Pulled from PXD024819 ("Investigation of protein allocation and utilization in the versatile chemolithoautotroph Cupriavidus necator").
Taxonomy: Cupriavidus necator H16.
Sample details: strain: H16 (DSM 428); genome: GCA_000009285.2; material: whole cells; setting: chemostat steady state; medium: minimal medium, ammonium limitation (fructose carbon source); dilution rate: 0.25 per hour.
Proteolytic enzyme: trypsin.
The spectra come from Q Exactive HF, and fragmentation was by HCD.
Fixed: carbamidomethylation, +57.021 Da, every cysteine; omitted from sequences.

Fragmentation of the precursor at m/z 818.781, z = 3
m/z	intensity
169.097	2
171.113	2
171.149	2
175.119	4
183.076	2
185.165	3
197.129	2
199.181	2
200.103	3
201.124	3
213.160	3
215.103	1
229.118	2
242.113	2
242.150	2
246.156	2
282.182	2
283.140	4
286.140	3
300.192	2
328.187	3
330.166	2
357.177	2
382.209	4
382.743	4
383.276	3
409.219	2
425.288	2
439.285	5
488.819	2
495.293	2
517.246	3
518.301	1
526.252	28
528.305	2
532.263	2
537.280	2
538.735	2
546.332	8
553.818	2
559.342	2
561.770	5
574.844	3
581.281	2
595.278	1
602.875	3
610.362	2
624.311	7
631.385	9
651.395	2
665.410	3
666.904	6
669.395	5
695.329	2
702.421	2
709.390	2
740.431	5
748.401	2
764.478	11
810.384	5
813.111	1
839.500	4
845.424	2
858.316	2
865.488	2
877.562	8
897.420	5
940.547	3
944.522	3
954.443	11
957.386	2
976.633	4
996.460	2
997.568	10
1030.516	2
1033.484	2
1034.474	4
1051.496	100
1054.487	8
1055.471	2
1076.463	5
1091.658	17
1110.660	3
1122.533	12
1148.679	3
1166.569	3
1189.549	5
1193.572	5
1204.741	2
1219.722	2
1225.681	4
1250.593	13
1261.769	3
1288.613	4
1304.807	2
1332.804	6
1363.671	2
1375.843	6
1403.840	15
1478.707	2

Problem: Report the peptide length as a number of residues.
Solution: 23 residues in total.

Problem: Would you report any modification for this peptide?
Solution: No reportable modification.

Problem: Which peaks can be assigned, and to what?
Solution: 175.119: y1; 246.156: y2; 409.219: y3; 537.280: y4; 624.311: y5; 810.384: y6; 897.420: y7; 954.443: y8; 1051.496: y9; 526.252: y9++; 1122.533: y10; 561.770: y10++; 1193.572: y11; 1250.593: y12; 1363.671: y13; 1478.707: y14; 383.276: b3; 665.410: b6; 764.478: b7; 382.743: b7++; 877.562: b8; 439.285: b8++; 976.633: b9; 488.819: b9++; 1091.658: b10; 546.332: b10++; 1204.741: b11; 602.875: b11++; 1261.769: b12; 631.385: b12++; 1332.804: b13; 666.904: b13++; 1403.840: b14; 702.421: b14++; 1033.484: y9-H2O; 1034.474: y9-NH3; 517.246: y9-H2O++; 199.181: a2; 1304.807: a13; 1375.843: a14; 813.111: parent-NH3+++; 169.097: AP internal; 171.113: LG internal; 185.165: VI-CO internal; 200.103: GAA internal; 201.124: DL-CO internal; 213.160: VI internal; 215.103: VD internal; 229.118: DL internal; 242.113: PGS internal; 242.150: LGA internal; 283.140: PGQ internal; 286.140: DLG internal; 328.187: IVD internal; 357.177: DLGA internal; 382.209: PGQV internal; 495.293: PGQVI internal

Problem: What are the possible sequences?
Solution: LIRPGQVIVDLGAAPGSWSQYAR, probability 99%
Likely interfering peptide: VVTLDLGTVAPSLAGPK, charge 2, m/z 819.48; its peaks: 300.192: b3; 528.305: b5; 669.395: y7; 740.431: y8; 839.500: y9; 940.547: y10; 997.568: y11; 1225.681: y13